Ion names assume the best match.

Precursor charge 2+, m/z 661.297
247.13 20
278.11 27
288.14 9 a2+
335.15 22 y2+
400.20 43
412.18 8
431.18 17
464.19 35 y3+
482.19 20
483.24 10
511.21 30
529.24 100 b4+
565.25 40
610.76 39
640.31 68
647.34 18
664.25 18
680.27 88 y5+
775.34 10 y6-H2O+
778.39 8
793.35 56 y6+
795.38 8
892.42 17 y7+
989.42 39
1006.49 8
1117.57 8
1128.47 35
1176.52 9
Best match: EWNVLDTEC(cam)R 99%
Monoisotopic mass: 1320.5769 Da; Share of listed intensity explained: 41%; Bonds covered: 5 of 9; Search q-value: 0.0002

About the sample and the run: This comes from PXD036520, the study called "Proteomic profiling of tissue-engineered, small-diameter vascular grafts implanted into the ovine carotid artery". organism=Ovis aries. Tissue homogenised in T-PER with protease inhibitors, acetone precipitation, urea, DTT/iodoacetamide, trypsin digestion, stage-tip desalting; label-free shotgun UHPLC-MS/MS on timsTOF Pro. Peptides were generated by digestion with trypsin. Which instrument? timsTOF Pro.